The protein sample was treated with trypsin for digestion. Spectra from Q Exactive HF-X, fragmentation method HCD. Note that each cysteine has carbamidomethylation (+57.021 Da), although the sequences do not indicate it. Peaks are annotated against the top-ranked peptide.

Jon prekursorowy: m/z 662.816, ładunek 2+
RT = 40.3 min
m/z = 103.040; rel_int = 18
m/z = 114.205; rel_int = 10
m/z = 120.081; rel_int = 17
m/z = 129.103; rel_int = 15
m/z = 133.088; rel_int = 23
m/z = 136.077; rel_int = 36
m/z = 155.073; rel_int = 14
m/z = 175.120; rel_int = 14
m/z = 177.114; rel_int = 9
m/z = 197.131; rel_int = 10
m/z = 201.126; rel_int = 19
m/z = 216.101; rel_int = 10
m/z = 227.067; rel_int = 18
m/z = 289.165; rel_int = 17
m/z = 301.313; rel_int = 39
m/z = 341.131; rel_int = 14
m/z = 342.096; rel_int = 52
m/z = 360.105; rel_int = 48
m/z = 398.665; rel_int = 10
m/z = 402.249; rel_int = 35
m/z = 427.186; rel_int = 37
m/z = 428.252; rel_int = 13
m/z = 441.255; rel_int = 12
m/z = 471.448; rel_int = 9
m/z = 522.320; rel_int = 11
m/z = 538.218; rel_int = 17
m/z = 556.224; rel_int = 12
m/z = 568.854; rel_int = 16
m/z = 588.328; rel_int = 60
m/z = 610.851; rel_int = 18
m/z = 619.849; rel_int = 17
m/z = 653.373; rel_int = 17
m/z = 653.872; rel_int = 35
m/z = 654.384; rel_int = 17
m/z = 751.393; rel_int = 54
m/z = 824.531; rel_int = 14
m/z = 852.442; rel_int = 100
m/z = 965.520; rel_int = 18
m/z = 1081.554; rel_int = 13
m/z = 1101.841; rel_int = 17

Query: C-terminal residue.
Arginine, written R.

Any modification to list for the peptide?
No, nothing to report.

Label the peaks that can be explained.
136.08 (Imm-Y), 175.12 (y(1)+), 227.07 (b(2)-H2O+), 289.17 (y(2)+), 342.10 (b(3)-H2O+), 360.11 (b(3)+), 402.25 (y(3)+), 556.22 (b(5)-H2O+), 588.33 (y(4)+), 751.39 (y(5)+), 852.44 (y(6)+), 965.52 (y(7)+)

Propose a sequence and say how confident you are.
EDDITYWLNR, probability 0.99